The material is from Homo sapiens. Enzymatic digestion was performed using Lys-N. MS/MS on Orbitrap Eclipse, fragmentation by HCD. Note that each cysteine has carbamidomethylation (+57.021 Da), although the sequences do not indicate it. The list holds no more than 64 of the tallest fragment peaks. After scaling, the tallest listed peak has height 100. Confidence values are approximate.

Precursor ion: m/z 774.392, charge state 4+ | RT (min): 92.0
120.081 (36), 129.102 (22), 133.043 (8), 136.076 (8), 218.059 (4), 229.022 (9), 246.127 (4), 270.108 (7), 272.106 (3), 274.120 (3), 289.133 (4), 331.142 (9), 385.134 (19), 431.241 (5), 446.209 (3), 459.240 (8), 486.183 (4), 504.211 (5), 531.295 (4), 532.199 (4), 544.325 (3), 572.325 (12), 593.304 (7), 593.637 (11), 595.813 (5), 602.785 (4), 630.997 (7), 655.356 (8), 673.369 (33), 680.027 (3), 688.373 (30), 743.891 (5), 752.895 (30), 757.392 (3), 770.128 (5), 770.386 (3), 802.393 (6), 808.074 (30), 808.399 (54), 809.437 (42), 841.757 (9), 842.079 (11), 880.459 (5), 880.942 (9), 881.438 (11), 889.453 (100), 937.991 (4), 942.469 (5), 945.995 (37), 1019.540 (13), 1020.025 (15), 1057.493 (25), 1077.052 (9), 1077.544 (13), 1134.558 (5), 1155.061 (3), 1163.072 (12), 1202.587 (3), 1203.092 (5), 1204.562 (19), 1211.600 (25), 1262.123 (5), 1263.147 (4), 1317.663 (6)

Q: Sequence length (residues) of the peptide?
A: 26 residues.

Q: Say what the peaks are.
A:
y4 531.295
y9 2+ 595.813
y11 2+ +GK 688.373
y12 2+ +E 752.895
y13 2+ +L 809.437
y14 2+ +C 889.453
y14 3+ 593.304
y15 2+ +L 945.995
y15 3+ 630.997
y16 2+ +F 1019.540
y16 3+ 680.027
y17 2+ +D 1077.052
y18 2+ +D 1134.558
y19 2+ +G 1163.072
y20 2+ +P 1211.600
y20 3+ 808.074
y21 2+ +T 1262.123
y21 3+ 841.757
b2 +KC 289.133
b4 +GI 459.240
b5 +L 572.325
b6 +T 673.369
b9 +PGD 942.469
b10 +D 1057.493
b11 +F 1204.562
b11 2+ 602.785
b12 +L 1317.663
y12-H2O 2+ 743.891
y14-H2O 2+ 880.459
y14-NH3 2+ 880.942
y20-H2O 2+ 1202.587
y20-NH3 2+ 1203.092
b2-NH3 272.106
b6-H2O 655.356
a4 431.241
a5 544.325
parent-NH3 4+ 770.128
internal CG 218.059
internal LC-CO 246.127
internal PGD 270.108
internal LC 274.120
internal CGI 331.142
internal PGDD 385.134
Imm-F 120.081
Imm-C(cam) 133.043
y14 3+ isotope 593.637
parent-NH3 4+ isotope 770.386
y14-NH3 2+ isotope 881.438

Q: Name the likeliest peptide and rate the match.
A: KCGILTPGDDFLCLEGKEFNRLIRNE (confidence 99%)

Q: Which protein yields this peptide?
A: Plasma membrane calcium-transporting ATPase 4 (ATP2B4, P23634), residues 709 to 734.

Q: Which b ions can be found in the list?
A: b2, b4, b5, b6, b9, b10, b11 and b12.

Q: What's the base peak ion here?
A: The ion observed at m/z 889.453 is y14 2+. It represents the last 14 residues (CLEGKEFNRLIRNE), charge 2+.